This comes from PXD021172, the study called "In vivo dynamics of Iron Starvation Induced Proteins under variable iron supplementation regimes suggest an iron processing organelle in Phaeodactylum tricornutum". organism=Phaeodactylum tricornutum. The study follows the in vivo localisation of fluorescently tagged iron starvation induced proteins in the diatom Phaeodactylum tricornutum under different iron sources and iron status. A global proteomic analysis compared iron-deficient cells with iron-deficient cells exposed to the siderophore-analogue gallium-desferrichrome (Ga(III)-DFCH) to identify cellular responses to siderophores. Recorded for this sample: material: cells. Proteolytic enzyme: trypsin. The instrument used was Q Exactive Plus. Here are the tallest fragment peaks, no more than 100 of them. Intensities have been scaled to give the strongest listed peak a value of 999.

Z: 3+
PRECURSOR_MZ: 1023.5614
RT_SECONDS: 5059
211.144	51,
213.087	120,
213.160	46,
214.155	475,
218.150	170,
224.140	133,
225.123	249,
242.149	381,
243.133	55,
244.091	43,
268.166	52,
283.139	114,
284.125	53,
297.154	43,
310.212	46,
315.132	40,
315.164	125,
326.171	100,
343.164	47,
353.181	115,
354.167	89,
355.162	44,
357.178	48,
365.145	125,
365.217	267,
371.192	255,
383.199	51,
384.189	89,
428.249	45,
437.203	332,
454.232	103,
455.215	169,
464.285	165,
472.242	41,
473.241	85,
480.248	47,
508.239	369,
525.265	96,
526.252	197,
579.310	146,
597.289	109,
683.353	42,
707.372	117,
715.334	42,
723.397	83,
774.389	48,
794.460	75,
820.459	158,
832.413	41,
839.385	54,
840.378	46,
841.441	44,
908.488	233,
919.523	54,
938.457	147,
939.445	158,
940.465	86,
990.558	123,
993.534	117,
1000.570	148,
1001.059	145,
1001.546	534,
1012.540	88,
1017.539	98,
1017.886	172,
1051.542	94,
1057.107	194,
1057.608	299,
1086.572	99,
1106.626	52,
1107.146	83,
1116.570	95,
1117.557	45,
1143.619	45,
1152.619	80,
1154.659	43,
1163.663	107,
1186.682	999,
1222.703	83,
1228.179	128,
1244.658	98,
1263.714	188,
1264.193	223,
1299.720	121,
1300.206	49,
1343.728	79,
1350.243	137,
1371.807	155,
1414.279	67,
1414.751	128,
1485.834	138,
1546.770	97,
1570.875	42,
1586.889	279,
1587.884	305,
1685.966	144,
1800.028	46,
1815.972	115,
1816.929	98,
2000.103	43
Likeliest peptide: QLETAAENVLSNLVTNGKPVAVLQDVFAK (confident, 99%)
Theoretical neutral mass: 3067.6554 Da; Matched intensity: 63%; Cleavages seen: 22 of 28; Measured neutral mass: 3067.662 Da
Peaks accounted for: y2 = 218.150, y3 = 365.217, y4 = 464.285, y5 = 579.310, y6 = 707.372, y7 = 820.459, y8 = 919.523, y9 = 990.558, y11 = 1186.682, y13 = 1371.807, y14 = 1485.834, y15 = 1586.889, y16 = 1685.966, y19 = 2000.103, y19++ = 1000.570, y20++ = 1057.107, y21++ = 1106.626, y22++ = 1163.663, y23++ = 1228.179, y24++ = 1263.714, y27++ = 1414.279, b2 = 242.149, b3 = 371.192, b4 = 472.242, y22-H2O++ = 1154.659, b2-H2O = 224.140, b2-NH3 = 225.123, b3-H2O = 353.181, b3-NH3 = 354.167, b4-H2O = 454.232, b4-NH3 = 455.215, b5-H2O = 525.265, b5-NH3 = 526.252, b6-NH3 = 597.289, b8-H2O = 839.385, b8-NH3 = 840.378, b9-H2O = 938.457, b9-NH3 = 939.445, b10-H2O = 1051.542, b26-H2O++ = 1343.728, a2 = 214.155, p-H2O+++ = 1017.539, p-NH3+++ = 1017.886, int VL = 213.160, int LE = 243.133, int EN = 244.091, int PVA = 268.166, int LSN-H2O = 297.154, int AEN = 315.132, int LSN = 315.164, int ENV = 343.164, int LQD = 357.178, int LSNL = 428.249, y20++ 13C = 1057.608, y15 13C = 1587.884